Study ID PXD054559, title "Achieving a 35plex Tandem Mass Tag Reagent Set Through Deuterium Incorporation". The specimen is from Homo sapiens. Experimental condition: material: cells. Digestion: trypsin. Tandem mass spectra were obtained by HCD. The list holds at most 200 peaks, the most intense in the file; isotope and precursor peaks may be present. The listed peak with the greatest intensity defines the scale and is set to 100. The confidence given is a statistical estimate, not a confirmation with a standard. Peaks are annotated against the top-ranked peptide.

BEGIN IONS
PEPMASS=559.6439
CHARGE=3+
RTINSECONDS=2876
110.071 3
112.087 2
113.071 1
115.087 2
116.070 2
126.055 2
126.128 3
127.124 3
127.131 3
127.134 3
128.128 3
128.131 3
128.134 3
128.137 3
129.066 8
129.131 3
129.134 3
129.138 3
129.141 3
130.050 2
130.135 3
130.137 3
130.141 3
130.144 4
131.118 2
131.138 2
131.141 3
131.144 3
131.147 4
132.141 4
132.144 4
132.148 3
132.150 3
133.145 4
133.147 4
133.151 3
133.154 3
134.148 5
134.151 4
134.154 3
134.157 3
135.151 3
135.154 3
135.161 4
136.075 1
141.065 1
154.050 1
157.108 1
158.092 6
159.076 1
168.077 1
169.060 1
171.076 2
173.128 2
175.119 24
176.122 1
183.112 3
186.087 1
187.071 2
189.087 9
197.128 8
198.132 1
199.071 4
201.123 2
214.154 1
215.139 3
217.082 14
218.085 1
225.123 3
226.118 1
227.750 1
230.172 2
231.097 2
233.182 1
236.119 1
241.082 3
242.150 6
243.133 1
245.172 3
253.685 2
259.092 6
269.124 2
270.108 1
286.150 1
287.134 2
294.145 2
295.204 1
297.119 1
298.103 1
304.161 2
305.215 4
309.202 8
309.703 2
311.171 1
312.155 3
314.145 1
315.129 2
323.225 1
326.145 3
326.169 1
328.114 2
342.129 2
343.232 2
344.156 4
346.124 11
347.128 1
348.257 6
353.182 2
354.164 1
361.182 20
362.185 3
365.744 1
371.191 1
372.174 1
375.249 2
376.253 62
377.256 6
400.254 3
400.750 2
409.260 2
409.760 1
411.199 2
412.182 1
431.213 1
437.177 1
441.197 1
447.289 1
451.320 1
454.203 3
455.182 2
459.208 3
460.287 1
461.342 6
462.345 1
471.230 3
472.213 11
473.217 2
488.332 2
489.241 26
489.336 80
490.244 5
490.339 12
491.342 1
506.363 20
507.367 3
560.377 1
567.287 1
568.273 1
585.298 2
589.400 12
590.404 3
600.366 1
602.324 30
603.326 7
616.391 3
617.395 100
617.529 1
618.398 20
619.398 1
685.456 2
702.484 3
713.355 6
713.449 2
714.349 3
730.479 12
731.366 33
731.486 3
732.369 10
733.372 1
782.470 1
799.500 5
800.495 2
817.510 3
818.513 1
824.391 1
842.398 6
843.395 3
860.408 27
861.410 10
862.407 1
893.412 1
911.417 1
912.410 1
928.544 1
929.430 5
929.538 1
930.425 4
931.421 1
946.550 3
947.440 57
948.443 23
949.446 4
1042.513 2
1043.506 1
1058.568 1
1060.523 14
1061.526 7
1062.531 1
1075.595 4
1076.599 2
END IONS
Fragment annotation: 175.119 is y1 +R | 304.161 is y2 +E | 361.182 is y3 +G | 489.241 is y4 +Q | 602.324 is y5 +I | 731.366 is y6 +E | 860.408 is y7 +E | 947.440 is y8 +S | 1060.523 is y9 +I | 376.253 is b1 +(tmtpro)-A | 489.336 is b2 +L | 617.395 is b3 +Q | 730.479 is b4 +I | 817.510 is b5 +S | 946.550 is b6 +E | 1075.595 is b7 +E | 157.108 is y1-H2O | 158.092 is y1-NH3 | 286.150 is y2-H2O | 287.134 is y2-NH3 | 344.156 is y3-NH3 | 471.230 is y4-H2O | 472.213 is y4-NH3 | 236.119 is y4-H2O^2 | 585.298 is y5-NH3 | 713.355 is y6-H2O | 842.398 is y7-H2O | 929.430 is y8-H2O | 1042.513 is y9-H2O | 600.366 is b3-NH3 | 713.449 is b4-NH3 | 799.500 is b5-H2O | 928.544 is b6-H2O | 1058.568 is b7-NH3 | 348.257 is a1 | 461.342 is a2 | 589.400 is a3 | 702.484 is a4 | 159.076 is GE-CO internal | 169.060 is GE-H2O internal | 173.128 is IS-CO internal | 183.112 is IS-H2O internal | 186.087 is QG internal | 187.071 is GE internal | 189.087 is SE-CO internal | 199.071 is SE-H2O internal | 201.123 is IS internal | 214.154 is LQ-CO internal | 215.139 is EI-CO internal | 217.082 is SE internal | 225.123 is EI-H2O internal | 231.097 is EE-CO internal | 241.082 is EE-H2O internal | 242.150 is LQ internal | 243.133 is EI internal | 259.092 is EE internal | 297.119 is QGE-H2O internal | 315.129 is QGE internal | 328.114 is SEE-H2O internal | 346.124 is SEE internal | 353.182 is EIQ-H2O internal | 354.164 is EEI-H2O internal | 371.191 is EIQ internal | 372.174 is EEI internal | 459.208 is ISEE internal | 112.087 is immonium R-NH3 | 305.215 is tag ion | 126.128 is reporter | 127.124 is reporter | 127.131 is reporter | 127.134 is reporter | 128.128 is reporter | 128.131 is reporter | 128.134 is reporter | 128.137 is reporter | 129.131 is reporter | 129.134 is reporter | 129.138 is reporter | 129.141 is reporter | 130.135 is reporter | 130.137 is reporter | 130.141 is reporter | 130.144 is reporter | 131.138 is reporter | 131.141 is reporter | 131.144 is reporter | 131.147 is reporter | 132.141 is reporter | 132.144 is reporter | 132.148 is reporter | 132.150 is reporter | 133.145 is reporter | 133.147 is reporter | 133.151 is reporter | 133.154 is reporter | 134.148 is reporter | 134.151 is reporter | 134.154 is reporter | 134.157 is reporter | 135.151 is reporter | 135.154 is reporter | 135.161 is reporter | 176.122 is y1 isotope | 218.085 is SE internal isotope | 347.128 is SEE internal isotope | 362.185 is y3 isotope | 377.256 is b1 isotope | 462.345 is a2 isotope | 473.217 is y4-NH3 isotope | 490.244 is y4 isotope | 490.339 is b2 isotope | 491.342 is b2 2nd isotope | 590.404 is a3 isotope | 603.326 is y5 isotope | 618.398 is b3 isotope | 619.398 is b3 2nd isotope | 731.486 is b4 isotope | 732.369 is y6 isotope | 733.372 is y6 2nd isotope | 818.513 is b5 isotope | 843.395 is y7-H2O isotope | 861.410 is y7 isotope | 862.407 is y7 2nd isotope | 930.425 is y8-H2O isotope | 931.421 is y8-H2O 2nd isotope | 948.443 is y8 isotope | 949.446 is y8 2nd isotope | 1061.526 is y9 isotope | 1062.531 is y9 2nd isotope | 1076.599 is b7 isotope
Likeliest peptide: (tmtpro)-ALQISEEIQGER (99%)
Mods: a TMTpro tag on the N-terminus
Elemental formula: C65[13C]7H122N18[15N]2O25
Matched intensity: 86%
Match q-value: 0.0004
Organism: Homo sapiens
Neutral mass: 1675.910 Da